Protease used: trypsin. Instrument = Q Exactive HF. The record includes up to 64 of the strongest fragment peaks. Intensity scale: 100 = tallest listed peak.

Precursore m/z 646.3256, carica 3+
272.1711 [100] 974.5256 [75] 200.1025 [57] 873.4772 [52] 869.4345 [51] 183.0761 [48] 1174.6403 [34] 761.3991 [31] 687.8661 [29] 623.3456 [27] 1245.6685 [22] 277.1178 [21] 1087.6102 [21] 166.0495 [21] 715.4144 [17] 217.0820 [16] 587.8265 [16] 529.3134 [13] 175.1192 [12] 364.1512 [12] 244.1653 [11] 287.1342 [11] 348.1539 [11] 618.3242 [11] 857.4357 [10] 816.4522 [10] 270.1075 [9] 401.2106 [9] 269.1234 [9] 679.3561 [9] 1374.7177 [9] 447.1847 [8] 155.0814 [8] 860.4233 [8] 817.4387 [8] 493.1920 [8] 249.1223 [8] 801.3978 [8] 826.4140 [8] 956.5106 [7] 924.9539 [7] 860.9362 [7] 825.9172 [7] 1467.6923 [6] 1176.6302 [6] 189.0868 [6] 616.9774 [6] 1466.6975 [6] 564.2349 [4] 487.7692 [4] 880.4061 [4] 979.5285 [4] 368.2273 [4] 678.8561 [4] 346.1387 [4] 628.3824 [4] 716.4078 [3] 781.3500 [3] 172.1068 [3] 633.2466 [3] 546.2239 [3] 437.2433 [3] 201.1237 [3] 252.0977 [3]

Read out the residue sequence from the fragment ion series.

The precursor, m/z 646.3256 with charge state 3+, has neutral mass 1935.955 Da.

Beginning at water plus a proton (19.018), read the y ions from the C-terminus:
y1 175.1192: +156.1014 = R
y2 272.1711: +97.0519 = P
y3 401.2106: +129.0395 = E
y4 529.3134: +128.1028 = K
y5 628.3824: +99.0690 = V
y6 715.4144: +87.0320 = S
y7 816.4522: +101.0378 = T
y8 873.4772: +57.0250 = G
y9 974.5256: +101.0484 = T
y10 1087.6102: +113.0846 = L/I
y11 1174.6403: +87.0301 = S
y12 1245.6685: +71.0282 = A
y13 1374.7177: +129.0492 = E
Final y -> MH+: 562.24 = a stretch of undetermined residues

We read the b series from the N-terminus, starting from a proton (1.007):
b2 200.1025: +199.0952 = a gap that fits A + Q (order open)
b3 287.1342: +87.0317 = S

b 287.1342 plus y 1374.7177 differs from the neutral mass plus two protons by 276.12 = a gap that fits E + F (order open)

That gives <199.0952>S<276.12>EASLTGTSVKEPR; these steps do not settle the rest. Leu and Ile weigh the same, so both are written L.

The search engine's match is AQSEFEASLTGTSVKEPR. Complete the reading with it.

Gap 199.0952 -> AQ (199.096)
Gap 276.12 -> EF (276.111)
Its calculated mass is 1935.954 Da, and the precursor gives 1935.955.

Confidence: confident
Labelled peaks: 172.1068 -> a2+; 175.1192 -> y1+; 183.0761 -> b2-NH3+; 189.0868 -> internal-TS; 200.1025 -> b2+; 201.1237 -> internal-SL; 217.0820 -> internal-SE; 249.1223 -> internal-EF-CO; 269.1234 -> b3-H2O+; 270.1075 -> b3-NH3+; 272.1711 -> y2+; 277.1178 -> internal-EF; 287.1342 -> b3+; 346.1387 -> internal-SEF-H2O; 348.1539 -> internal-FEA; 364.1512 -> internal-SEF; 401.2106 -> y3+; 437.2433 -> y8++; 487.7692 -> y9++; 493.1920 -> internal-SEFE; 529.3134 -> y4+; 546.2239 -> b5-NH3+; 587.8265 -> y11++; 623.3456 -> y12++; 628.3824 -> y5+; 678.8561 -> y13-H2O++; 679.3561 -> y13-NH3++; 687.8661 -> y13++; 715.4144 -> y6+; 761.3991 -> y14++; 816.4522 -> y7+; 825.9172 -> y15++; 826.4140 -> y15++ isotope; 860.4233 -> y16-H2O++; 860.9362 -> y16-NH3++; 869.4345 -> y16++; 873.4772 -> y8+; 924.9539 -> y17-NH3++; 956.5106 -> y9-H2O+; 974.5256 -> y9+; 1087.6102 -> y10+; 1174.6403 -> y11+; 1245.6685 -> y12+; 1374.7177 -> y13+